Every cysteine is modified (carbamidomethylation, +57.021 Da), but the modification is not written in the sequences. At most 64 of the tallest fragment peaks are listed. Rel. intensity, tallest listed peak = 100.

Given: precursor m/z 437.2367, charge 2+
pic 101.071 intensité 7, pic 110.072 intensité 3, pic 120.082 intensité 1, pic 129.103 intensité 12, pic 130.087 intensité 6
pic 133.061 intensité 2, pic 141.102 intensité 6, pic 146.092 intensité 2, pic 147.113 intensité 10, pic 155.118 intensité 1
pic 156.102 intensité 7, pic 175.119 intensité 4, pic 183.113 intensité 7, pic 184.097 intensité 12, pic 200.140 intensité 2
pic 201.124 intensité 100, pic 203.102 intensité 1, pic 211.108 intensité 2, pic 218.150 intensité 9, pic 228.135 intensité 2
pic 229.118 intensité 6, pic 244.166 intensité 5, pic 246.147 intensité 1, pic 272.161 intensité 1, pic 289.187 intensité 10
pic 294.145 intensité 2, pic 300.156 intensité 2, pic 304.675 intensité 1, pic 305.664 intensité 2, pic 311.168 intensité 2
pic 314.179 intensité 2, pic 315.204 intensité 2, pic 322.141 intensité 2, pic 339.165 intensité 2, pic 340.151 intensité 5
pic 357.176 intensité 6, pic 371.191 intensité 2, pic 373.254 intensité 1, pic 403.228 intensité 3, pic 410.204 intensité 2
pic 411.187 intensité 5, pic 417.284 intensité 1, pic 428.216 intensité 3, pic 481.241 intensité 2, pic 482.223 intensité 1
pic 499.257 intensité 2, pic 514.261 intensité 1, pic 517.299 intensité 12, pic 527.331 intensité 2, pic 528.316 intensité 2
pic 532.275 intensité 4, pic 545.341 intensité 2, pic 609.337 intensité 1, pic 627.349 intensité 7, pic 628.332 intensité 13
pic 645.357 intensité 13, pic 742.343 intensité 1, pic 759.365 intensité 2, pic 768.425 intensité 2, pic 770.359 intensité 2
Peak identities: immonium Q at 101.071 | y1-18 at 129.103 | y1-17 at 130.087 | y1 at 147.113 | y2-18 at 200.140 | a2 at 201.124 | b2-18 at 211.108 | y2 at 218.150 | b2 at 229.118 | y3-17 at 272.161 | y3 at 289.187 | internal K[+100.0160]A at 300.156 | b3-18 at 339.165 | b3-17 at 340.151 | b3 at 357.176 | internal K[+100.0160]AA at 371.191 | internal QK[+100.0160]A at 428.216 | y4 at 517.299 | y5-17 at 628.332 | y5 at 645.357
Top hit: DIQK[+100.0160]AAK
Reliability: secure
Runners-up: none close
Modifications: succinylation on K4 | Formula: C37H64N10O14 | Theoretical neutral mass: 872.4603 Da | Intensity explained: 67% | Bonds covered: 5 of 6 | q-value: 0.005

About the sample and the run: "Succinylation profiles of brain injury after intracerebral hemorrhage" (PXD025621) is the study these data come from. Organism: Mus musculus. Sample conditions: strain: C57BL/6; material: brain tissue; treatment: sham (saline injection); time: 3 days after surgery; extract: succinyllysine-enriched peptides. The proteins were cleaved with trypsin. Mass spectrometer: Q Exactive HF. Fragmentation method: HCD.